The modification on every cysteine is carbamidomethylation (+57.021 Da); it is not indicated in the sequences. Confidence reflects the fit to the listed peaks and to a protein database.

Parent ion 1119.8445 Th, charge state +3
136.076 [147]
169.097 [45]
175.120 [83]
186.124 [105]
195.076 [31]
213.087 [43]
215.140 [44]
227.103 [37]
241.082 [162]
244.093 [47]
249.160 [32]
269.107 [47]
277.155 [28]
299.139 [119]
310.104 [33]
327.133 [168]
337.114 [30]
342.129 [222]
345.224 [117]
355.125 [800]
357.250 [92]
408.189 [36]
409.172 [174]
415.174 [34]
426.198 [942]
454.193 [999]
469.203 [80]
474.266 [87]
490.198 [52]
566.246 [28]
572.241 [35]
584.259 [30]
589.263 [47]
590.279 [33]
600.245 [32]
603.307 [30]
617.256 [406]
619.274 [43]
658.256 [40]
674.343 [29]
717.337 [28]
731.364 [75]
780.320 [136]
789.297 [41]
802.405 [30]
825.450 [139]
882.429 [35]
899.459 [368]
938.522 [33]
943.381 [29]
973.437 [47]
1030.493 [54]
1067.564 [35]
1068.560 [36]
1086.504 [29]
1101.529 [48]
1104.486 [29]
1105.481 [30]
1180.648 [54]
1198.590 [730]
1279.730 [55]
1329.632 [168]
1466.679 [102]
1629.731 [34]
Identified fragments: 175.120 y1, 345.224 y3, 474.266 y4, 603.307 y5, 674.343 y6, 731.364 y7, 802.405 y8, 899.459 y9, 1030.493 y10, 1101.529 y11, 1198.590 y12, 1329.632 y13, 1466.679 y14, 1629.731 y15, 241.082 b2, 355.125 b3, 454.193 b4, 617.256 b5, 780.320 b6, 943.381 b7, 882.429 y9-NH3, 337.114 b3-H2O, 213.087 a2, 327.133 a3, 426.198 a4, 589.263 a5, 169.097 int(PA), 215.140 int(IT), 244.093 int(EN), 249.160 int(YI-CO), 269.107 int(HM), 277.155 int(YI), 415.174 int(NYH), 490.198 int(YYY), 136.076 imm(Y)
Peptide: [Gln->pyro-Glu]-QENVYYYITTLNENYHMPAMPAGAEEGIR
Est. probability: 99%
Mods: cyclisation to pyroglutamate on the N-terminus
Formula: C149H217N37O48S2
Theoretical neutral mass: 3356.5118 Da
Share of listed intensity explained: 78%
Bonds covered: 20 of 28
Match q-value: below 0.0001
Species: Proteus mirabilis
Observed mass: 3356.512 Da
Order taken from the database: Q1-E2, I8-N14, G27-I28
Looks chimeric with: ELPEDIYVVIEIPANADPIK/2 at m/z 1119.60, with 357.250 y3, 584.259 b5, 825.450 y8, 1279.730 y12

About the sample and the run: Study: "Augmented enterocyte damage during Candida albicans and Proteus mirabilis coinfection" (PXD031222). The study covers Candida albicans and Proteus mirabilis HI4320. Recorded for this sample: strain: HI4320; medium: KBM cell culture medium; treatment: none (unconditioned medium); time: 5 h. Proteolysis: trypsin. Instrument | Q Exactive HF.